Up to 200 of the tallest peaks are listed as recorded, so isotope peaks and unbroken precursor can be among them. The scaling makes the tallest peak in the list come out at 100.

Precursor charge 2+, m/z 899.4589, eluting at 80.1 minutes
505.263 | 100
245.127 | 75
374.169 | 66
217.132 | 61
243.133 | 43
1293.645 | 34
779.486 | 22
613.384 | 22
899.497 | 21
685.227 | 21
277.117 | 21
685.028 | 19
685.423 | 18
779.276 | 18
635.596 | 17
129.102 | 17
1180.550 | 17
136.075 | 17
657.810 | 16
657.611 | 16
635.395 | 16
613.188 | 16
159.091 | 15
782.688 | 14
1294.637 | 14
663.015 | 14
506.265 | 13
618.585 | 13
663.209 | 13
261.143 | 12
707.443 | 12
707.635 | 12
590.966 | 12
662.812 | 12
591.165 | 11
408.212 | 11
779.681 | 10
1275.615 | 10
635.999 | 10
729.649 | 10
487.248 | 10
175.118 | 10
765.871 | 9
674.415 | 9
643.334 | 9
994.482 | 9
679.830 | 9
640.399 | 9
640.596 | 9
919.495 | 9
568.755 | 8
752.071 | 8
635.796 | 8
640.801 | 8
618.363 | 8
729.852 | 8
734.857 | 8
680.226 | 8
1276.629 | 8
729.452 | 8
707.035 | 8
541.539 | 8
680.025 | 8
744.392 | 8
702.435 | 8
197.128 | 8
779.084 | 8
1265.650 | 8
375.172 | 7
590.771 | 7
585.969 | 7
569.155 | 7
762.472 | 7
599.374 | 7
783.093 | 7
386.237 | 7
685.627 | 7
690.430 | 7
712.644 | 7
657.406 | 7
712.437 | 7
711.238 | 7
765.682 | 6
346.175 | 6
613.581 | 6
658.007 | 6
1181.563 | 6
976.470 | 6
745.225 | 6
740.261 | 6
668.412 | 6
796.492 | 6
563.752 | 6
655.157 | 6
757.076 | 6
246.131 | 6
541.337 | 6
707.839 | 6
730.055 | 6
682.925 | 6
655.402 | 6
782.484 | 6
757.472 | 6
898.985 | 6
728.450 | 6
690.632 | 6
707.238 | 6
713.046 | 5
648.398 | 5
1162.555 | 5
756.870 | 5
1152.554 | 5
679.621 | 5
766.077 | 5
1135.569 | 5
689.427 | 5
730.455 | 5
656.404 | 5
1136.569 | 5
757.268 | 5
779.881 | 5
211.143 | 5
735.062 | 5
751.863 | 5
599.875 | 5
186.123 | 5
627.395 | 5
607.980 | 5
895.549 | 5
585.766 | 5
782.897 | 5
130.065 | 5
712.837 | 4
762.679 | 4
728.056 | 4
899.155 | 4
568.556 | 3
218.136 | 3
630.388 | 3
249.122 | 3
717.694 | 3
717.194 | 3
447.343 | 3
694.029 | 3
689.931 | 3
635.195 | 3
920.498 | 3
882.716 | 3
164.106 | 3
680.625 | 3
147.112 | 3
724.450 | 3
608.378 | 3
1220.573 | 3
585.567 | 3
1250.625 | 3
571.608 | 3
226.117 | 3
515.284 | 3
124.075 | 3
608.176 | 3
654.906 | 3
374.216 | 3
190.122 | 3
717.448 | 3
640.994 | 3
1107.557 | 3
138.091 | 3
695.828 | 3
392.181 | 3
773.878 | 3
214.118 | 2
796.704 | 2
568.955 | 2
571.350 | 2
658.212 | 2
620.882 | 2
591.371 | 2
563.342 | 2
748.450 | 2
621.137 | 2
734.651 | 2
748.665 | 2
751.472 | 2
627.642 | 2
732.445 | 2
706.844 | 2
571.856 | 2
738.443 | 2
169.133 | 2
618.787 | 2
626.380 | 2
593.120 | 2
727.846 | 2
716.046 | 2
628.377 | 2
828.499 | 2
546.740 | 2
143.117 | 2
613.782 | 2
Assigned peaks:
  136.075 Imm-Y
  159.091 Imm-W
  243.133 y2-H2O
  261.143 y2
  374.169 PFE internal
  375.172 PFE internal isotope
  386.237 b4
  408.212 y3
  487.248 y4-H2O
  505.263 y4
  506.265 y4 isotope
  515.284 b5
  643.334 b6
  744.392 b7
  976.470 b9-H2O
  994.482 b9
  1162.555 b10-H2O
  1180.550 b10
  1181.563 b10 isotope
  1265.650 a11
  1275.615 b11-H2O
  1293.645 b11
  1294.637 b11 isotope
Assignment: TGKVEQTSYWIPFEL, probability 99%
Molecular formula: C85H124N18O25
Monoisotopic mass: 1796.8985 Da
Precursor error: +2.6 ppm
Bond coverage: 9 of 14
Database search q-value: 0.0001
Order not shown by the fragments: T1-V4, S8-Y9, E14-L15

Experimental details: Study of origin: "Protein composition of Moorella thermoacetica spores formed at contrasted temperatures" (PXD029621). This one is from Moorella thermoacetica ATCC 39073. The sample: strain: ATCC 39073; material: spores; treatment: sporulation at 55 °C; medium: meat liver agar; extract: total spore protein extract. Cleaved with trypsin. Instrument used: Exactive Plus. Fragmentation used: HCD.